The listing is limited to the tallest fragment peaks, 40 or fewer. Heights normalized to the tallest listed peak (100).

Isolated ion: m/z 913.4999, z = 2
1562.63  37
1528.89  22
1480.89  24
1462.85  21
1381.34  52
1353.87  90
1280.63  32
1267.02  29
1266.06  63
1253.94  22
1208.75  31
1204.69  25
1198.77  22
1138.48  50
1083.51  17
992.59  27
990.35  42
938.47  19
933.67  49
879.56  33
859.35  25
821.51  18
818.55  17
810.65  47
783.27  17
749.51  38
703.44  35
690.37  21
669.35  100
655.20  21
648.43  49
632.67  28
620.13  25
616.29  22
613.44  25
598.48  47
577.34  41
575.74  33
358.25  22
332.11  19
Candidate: AVVFGSGAFGTALAMVLSK 0.90
Monoisotopic mass: 1824.9808 Da
Share of listed intensity explained: 24%
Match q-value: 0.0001
Protein: Glycerol-3-phosphate dehydrogenase [NAD(+)] (CGC20_35835, A0A3S7WR51)
Location: 19-37
Protein's organism: Leishmania donovani
Stretches of unproven order: A1-S6, A8-F9, T11-L13, M15-K19
Fragment annotation: 577.34 -> y5, 648.43 -> y6, 818.55 -> b9-H2O, 933.67 -> y9, 990.35 -> y10, 1208.75 -> y12, 1266.06 -> y13, 1267.02 -> y13 isotope

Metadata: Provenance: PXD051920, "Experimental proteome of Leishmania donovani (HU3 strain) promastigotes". Sample from Leishmania donovani. Mid-log promastigotes lysed in SDS/urea buffer; S-Trap trypsin digestion or short-run SDS-PAGE in-gel digestion with trypsin or chymotrypsin; C18 desalting; nanoLC (180 min gradient, C18) on LTQ-Orbitrap Velos Pro, top-20 DDA with dynamic exclusion. Protease for the digest: trypsin. For these measurements the instrument was LTQ Orbitrap Velos. Fragments were measured at unit resolution, so match them within 0.5 m/z.